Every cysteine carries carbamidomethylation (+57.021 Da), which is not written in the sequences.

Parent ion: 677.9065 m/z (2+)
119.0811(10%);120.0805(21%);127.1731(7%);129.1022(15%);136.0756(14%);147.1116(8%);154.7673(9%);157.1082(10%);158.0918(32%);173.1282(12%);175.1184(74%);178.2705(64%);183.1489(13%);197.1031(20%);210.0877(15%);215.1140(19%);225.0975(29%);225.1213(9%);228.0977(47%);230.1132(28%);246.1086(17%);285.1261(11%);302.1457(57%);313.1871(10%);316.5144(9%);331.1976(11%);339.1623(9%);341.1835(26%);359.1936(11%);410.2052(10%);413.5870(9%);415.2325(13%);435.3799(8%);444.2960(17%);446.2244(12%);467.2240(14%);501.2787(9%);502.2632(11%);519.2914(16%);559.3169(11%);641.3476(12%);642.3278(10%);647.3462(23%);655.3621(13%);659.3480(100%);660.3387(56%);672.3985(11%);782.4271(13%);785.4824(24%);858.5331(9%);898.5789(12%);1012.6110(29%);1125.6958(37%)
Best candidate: TQLNLLLDK(fo)LR [probable]
Mods: formylation on K9 | Elemental formula: C60H107N17O18 | Explained intensity: 26% | Backbone bonds with an ion: 8 of 10 | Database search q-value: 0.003 | Measured neutral mass: 1353.798 Da
What each peak is: 157.1082: y1-H2O, 158.0918: y1-NH3, 175.1184: y1, 230.1132: b2, 444.2960: y3, 559.3169: y4, 672.3985: y5, 785.4824: y6, 898.5789: y7, 1012.6110: y8, 1125.6958: y9

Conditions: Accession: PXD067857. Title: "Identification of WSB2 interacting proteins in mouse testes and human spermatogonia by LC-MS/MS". Species listed for the study: Homo sapiens and Mus musculus. Sample details: material: testis lysate; treatment: control IgG pull-down. Peptides were produced with trypsin as the protease. Acquisition was done on Orbitrap Fusion Lumos. Charge deconvolution was applied to those fragments whose charge was readable.